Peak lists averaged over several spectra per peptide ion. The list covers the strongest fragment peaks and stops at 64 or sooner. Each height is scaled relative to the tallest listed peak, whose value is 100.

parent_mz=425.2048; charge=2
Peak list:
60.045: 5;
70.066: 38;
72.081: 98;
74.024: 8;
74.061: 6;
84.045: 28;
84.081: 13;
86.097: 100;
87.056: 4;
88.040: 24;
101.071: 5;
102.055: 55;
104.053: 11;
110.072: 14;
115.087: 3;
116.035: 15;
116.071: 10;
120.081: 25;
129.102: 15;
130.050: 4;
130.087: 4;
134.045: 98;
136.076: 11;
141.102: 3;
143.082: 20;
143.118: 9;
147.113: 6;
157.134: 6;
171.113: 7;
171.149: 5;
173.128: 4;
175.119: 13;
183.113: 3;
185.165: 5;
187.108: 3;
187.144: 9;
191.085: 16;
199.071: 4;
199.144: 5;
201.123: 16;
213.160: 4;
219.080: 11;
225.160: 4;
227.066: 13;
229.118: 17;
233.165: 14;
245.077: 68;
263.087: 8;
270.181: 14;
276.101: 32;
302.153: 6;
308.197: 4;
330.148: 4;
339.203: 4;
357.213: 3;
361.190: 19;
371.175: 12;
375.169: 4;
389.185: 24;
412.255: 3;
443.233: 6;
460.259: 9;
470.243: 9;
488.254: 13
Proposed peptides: {"SMGLVVED": "secure, 99%"}
PTMs: none; Molecular formula: C35H60N8O14S; Theoretical neutral mass: 848.3950 Da; Bond coverage: 6 of 7; Source protein: Large ribosomal subunit protein uL11 (rplK, P0A7J7); Species: Escherichia coli; Residues the ladder does not order: S1-M2
Labelled peaks:
  60.045 a(1)
  72.081 imm. V
  84.045 imm. E-H2O
  86.097 imm. L/I
  88.040 imm. D
  102.055 imm. E
  104.053 imm. M
  116.035 y(1)-H2O
  134.045 y(1)
  143.118 internal GL-CO
  171.113 internal GL
  171.149 internal VV-CO
  185.165 internal LV-CO
  191.085 a(2)
  199.144 internal VV
  201.123 internal VE-CO
  213.160 internal LV
  219.080 b(2)
  229.118 internal VE
  245.077 y(2)-H2O
  263.087 y(2)
  270.181 internal GLV
  276.101 b(3)
  302.153 internal MGL
  361.190 a(4)
  371.175 b(4)-H2O
  389.185 b(4)
  460.259 a(5)
  470.243 b(5)-H2O
  488.254 b(5)

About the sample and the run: Sample: Escherichia coli. For these spectra the fragmentation method was HCD.